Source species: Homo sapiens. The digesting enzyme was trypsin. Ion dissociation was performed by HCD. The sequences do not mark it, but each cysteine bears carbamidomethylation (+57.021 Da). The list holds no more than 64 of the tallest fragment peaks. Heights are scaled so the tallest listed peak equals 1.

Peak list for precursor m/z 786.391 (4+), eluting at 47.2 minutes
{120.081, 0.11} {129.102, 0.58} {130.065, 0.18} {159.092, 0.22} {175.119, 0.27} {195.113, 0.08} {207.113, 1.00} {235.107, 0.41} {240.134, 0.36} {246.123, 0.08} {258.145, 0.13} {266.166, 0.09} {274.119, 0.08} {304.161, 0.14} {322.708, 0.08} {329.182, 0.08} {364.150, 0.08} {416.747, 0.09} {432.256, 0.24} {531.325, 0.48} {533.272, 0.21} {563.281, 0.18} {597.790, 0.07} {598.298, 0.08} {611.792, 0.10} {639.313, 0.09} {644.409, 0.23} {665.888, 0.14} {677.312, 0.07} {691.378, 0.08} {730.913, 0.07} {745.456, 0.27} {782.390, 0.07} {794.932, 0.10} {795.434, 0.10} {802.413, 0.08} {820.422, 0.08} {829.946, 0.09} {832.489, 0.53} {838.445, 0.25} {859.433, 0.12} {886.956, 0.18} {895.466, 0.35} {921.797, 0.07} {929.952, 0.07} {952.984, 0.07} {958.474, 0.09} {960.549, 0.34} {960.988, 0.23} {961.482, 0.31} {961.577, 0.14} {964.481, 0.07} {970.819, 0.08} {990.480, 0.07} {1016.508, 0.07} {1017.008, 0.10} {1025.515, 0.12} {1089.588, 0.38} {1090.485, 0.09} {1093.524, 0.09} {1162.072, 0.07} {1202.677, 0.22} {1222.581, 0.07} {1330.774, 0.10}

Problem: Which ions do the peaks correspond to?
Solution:
175.119 → y1
304.161 → y2
432.256 → y3
531.325 → y4
266.166 → y4²⁺
644.409 → y5
322.708 → y5²⁺
745.456 → y6
832.489 → y7
416.747 → y7²⁺
960.549 → y8
1089.588 → y9
1202.677 → y10
1330.774 → y11
665.888 → y11²⁺
794.932 → y13²⁺
838.445 → y14²⁺
895.466 → y15²⁺
960.988 → y16²⁺
1025.515 → y17²⁺
1162.072 → y19²⁺
235.107 → b2
364.150 → b3
563.281 → b5
691.378 → b6
820.422 → b7
1093.524 → b9
1222.581 → b10
611.792 → b10²⁺
677.312 → b11²⁺
886.956 → y15-NH3²⁺
1016.508 → y17-H2O²⁺
802.413 → b7-H2O
207.113 → a2
240.134 → EK-H2O internal
246.123 → SW-CO internal
258.145 → EK internal
274.119 → SW internal
329.182 → EKA internal
120.081 → imm(F)
159.092 → imm(W)
795.434 → y13²⁺ 13C
961.482 → y16²⁺ 13C
1017.008 → y17-H2O²⁺ 13C

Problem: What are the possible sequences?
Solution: SFEKAKESWEMNSEEKLEQSTIVKER
Assignment confidence: 0.99

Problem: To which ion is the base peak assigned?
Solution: The peak at m/z 207.113 is a2: the first 2 residues (SF), charge 1+, minus CO.